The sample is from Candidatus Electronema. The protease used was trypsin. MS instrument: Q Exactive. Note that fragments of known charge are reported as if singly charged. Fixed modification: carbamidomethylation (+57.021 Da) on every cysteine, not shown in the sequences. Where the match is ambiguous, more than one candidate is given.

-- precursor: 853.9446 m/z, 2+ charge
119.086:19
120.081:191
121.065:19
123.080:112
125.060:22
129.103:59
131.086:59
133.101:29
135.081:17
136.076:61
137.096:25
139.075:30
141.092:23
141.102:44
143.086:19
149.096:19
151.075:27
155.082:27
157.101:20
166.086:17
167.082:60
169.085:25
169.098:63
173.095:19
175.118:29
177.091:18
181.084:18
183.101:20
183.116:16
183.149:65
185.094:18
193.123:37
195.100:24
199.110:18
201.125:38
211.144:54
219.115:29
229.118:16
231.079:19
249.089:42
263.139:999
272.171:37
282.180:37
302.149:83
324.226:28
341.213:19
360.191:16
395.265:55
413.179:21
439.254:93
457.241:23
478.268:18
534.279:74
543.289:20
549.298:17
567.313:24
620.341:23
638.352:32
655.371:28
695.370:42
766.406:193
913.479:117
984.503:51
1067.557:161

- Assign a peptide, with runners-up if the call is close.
  APILDGAQFATM(ox)VIPF
Est. probability: 99%
Next best: none

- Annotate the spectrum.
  {"y1": 166.086, "y2": 263.139, "b2": 169.098, "b3": 282.180, "b4": 395.265, "b6": 567.313, "b7": 638.352, "b8": 766.406, "b9": 913.479, "b10": 984.503, "b6-H2O": 549.298, "b7-H2O": 620.341, "b11-H2O": 1067.557, "a2": 141.102, "int. PI-CO": 183.149, "int. LD-CO": 201.125, "int. PI": 211.144, "int. LD": 229.118, "int. TM(ox)-H2O": 231.079, "int. TM(ox)": 249.089, "int. PIL": 324.226, "int. PILD": 439.254, "imm(F)": 120.081}

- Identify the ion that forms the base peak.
  Assignment for m/z 263.139: y2, i.e. the last 2 residues (PF), charge 1+.